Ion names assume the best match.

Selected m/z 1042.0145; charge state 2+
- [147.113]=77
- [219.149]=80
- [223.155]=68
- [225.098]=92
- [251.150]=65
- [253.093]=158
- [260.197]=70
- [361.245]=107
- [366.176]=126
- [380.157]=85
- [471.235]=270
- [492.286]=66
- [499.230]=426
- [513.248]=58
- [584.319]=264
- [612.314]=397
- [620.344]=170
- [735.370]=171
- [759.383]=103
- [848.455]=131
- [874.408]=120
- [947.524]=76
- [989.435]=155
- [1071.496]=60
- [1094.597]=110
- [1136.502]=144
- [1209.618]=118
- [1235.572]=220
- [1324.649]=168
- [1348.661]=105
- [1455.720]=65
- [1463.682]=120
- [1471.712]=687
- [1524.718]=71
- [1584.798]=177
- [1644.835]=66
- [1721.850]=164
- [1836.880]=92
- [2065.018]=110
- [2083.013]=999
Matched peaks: 147.113 is y1, 219.149 is a2, 223.155 is internal-HI-CO, 225.098 is internal-DH-CO, 251.150 is internal-HI, 253.093 is internal-DH, 260.197 is y2, 361.245 is y3, 366.176 is internal-DHI, 471.235 is a4, 492.286 is y4, 499.230 is b4, 513.248 is internal-DHIF, 584.319 is a5, 612.314 is b5, 620.344 is y5, 735.370 is y6, 759.383 is b6, 848.455 is y7, 874.408 is b7, 947.524 is y8, 989.435 is b8, 1094.597 is y9, 1136.502 is b9, 1209.618 is y10, 1235.572 is b10, 1324.649 is y11, 1348.661 is b11, 1463.682 is b12, 1471.712 is y12, 1584.798 is y13, 1721.850 is y14, 1836.880 is y15, 2083.013 is precursor
Best candidate: FVDHIFDDFVIDQMTLK
Confidence: 99%
PTMs: none
Elemental formula: C97H143N21O28S
Calculated monoisotopic mass: 2082.0132 Da
Matched intensity: 93%
Cleavages seen: 15 of 16
Measured neutral mass: 2082.014 Da

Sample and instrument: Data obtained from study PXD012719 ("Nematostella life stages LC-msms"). The origin of the sample is Nematostella vectensis. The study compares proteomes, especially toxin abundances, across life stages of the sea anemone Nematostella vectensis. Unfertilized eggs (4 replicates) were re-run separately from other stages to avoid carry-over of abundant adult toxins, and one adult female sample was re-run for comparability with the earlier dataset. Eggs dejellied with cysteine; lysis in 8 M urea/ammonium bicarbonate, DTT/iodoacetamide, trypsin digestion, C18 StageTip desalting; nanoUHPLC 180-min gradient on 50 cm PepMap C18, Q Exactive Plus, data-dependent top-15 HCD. Digestion: trypsin. Where isotope peaks gave a fragment's charge, it was converted to its singly charged m/z.